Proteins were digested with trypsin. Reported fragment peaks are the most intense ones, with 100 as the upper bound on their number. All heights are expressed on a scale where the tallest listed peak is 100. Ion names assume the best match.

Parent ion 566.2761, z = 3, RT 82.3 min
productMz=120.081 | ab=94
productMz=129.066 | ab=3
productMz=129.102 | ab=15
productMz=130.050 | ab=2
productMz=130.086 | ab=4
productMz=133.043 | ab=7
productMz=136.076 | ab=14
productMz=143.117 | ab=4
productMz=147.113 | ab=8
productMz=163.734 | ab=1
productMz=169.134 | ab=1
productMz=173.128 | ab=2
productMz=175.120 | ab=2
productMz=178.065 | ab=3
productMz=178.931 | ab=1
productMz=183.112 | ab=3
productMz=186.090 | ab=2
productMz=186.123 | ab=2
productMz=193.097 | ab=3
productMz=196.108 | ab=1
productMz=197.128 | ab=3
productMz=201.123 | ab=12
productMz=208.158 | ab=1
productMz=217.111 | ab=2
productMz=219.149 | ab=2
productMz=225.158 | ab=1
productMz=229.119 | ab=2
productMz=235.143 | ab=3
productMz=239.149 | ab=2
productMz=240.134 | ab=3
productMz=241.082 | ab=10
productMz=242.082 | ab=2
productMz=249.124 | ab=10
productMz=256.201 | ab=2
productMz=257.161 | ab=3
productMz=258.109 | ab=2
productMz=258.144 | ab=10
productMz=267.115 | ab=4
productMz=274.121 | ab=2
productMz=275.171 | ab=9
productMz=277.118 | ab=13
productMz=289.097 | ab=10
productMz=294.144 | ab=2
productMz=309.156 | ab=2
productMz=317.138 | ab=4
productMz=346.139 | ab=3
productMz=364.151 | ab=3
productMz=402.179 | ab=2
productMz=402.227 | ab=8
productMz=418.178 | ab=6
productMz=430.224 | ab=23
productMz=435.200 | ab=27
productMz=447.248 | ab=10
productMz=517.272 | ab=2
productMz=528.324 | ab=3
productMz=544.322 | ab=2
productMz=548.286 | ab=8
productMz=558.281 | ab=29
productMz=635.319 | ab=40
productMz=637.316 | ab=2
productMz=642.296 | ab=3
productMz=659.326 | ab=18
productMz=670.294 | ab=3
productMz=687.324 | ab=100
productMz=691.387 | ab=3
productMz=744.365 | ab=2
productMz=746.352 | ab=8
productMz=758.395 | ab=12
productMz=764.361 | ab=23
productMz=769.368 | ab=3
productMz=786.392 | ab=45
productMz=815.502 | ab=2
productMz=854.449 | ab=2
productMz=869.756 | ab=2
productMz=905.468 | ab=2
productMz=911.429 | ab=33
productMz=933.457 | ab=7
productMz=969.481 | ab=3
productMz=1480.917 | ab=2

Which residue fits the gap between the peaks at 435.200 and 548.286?
A residue mass of 113.084, that of leucine or isoleucine (L/I), matches the observed gap of 113.086.

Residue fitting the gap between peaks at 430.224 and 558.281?
The residue mass of glutamine (Q) is 128.059, which matches the gap of 128.057.

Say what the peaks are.
147.113 y1; 275.171 y2; 435.200 y3; 548.286 y4; 635.319 y5; 764.361 y6; 911.429 y7; 317.138 b2; 430.224 b3; 558.281 b4; 687.324 b5; 786.392 b6; 933.457 b7; 129.102 y1-H2O; 130.086 y1-NH3; 257.161 y2-H2O; 258.144 y2-NH3; 418.178 y3-NH3; 309.156 y5-H2O^2; 746.352 y6-H2O; 670.294 b5-NH3; 769.368 b6-NH3; 402.227 a3; 659.326 a5; 758.395 a6; 905.468 a7; 173.128 int. SL-CO; 183.112 int. SL-H2O; 201.123 int. SL; 229.119 int. EV; 249.124 int. FE-CO; 258.109 int. QE; 274.121 int. C[Carbamidomethyl]I; 277.118 int. FE; 289.097 int. C[Carbamidomethyl]Q; 346.139 int. FES-H2O; 364.151 int. FES; 402.179 int. C[Carbamidomethyl]IQ; 120.081 imm F; 133.043 imm C(cam)

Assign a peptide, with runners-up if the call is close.
RC[Carbamidomethyl]IQEVFESLC[Carbamidomethyl]QK [very high, 99%]